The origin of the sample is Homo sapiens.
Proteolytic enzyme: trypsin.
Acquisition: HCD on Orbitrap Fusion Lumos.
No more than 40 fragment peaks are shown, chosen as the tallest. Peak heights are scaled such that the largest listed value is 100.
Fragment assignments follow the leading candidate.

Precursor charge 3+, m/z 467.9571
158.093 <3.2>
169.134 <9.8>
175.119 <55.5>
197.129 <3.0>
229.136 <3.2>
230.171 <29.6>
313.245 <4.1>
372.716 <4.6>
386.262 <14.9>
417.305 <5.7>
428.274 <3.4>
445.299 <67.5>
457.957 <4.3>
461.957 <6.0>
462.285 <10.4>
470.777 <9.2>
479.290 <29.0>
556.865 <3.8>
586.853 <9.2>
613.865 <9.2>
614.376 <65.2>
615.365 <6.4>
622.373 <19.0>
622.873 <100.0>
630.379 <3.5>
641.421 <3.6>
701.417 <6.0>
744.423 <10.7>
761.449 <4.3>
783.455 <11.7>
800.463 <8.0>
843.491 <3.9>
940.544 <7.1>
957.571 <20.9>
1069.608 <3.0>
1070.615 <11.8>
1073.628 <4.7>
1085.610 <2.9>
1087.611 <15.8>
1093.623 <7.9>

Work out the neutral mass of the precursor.
1400.849 Da, i.e. (m/z − 1.00728) × 3.

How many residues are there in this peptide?
8 residues long.

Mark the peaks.
y1-NH3 158.093
int. PV-CO 169.134
y1 175.119
int. PV 197.129
cleaved tag 230.171
y4-NH3++ 372.716
a2 417.305
b2-NH3 428.274
b2 445.299
p-H2O+++ 461.957
p-NH3+++ 462.285
y6-NH3++ 470.777
y6++ 479.290
b6++ 556.865
b7++ 614.376
y3-NH3 630.379
b4 641.421
y4-NH3 744.423
y4 761.449
int. PVNK[TMT6plex]D 783.455
y5-NH3 843.491
y6-NH3 940.544
y6 957.571

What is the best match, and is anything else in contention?
#1 SK[TMT6plex]PVNK[TMT6plex]DR (confidence 0.95)

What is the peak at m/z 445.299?
The peak at m/z 445.299 comes from b2, that is, the first 2 residues (SK), charge 1+.